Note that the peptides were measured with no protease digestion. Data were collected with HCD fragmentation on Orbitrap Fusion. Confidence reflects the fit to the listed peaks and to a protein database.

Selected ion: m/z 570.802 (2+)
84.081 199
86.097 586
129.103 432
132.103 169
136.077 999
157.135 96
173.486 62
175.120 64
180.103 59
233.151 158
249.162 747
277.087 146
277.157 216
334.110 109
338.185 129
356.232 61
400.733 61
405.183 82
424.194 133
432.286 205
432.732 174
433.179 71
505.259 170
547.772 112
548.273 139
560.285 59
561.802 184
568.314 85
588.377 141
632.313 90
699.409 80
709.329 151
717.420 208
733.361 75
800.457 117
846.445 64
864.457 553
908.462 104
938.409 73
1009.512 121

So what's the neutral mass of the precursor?
It comes to 1139.589 Da, via (m/z − 1.00728) × 2.

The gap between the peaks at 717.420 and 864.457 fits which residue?
Here the gap is 147.037, a match for methionine (M) with oxidation with its residue mass of 147.035.

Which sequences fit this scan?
{"YIM[Oxidation]EGVKATI": 0.99}

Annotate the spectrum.
y_1: 132.10
y_2: 233.15
y_4: 432.29
y_6: 588.38
y_7: 717.42
y_8: 864.46
y_8++: 432.73
b_2: 277.16
b_3: 424.19
b_6: 709.33
b_8: 908.46
b_9: 1009.51
b_9++: 505.26
y_7-H2O: 699.41
y_8-CH4SO: 800.46
y_8-H2O: 846.45
y_8-CH4SO++: 400.73
a_2: 249.16
precursor-H2O++: 561.80
int M[Oxidation]E: 277.09
int M[Oxidation]EG: 334.11
int GVKA: 356.23
int M[Oxidation]EGV: 433.18
imm(K-NH3): 84.08
imm(L/I): 86.10
imm(Y): 136.08

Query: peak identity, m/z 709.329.
That's b_6 at m/z 709.329, in other words the first 6 residues (YIMEGV), charge 1+.

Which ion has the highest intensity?
m/z 136.077 is imm(Y): the immonium ion of tyrosine.

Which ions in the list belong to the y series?
y1, y2, y4, y6, y7 and y8.

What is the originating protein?
E3 ubiquitin-protein ligase RNF114 (RNF114, Q9Y508), residues 116 to 125.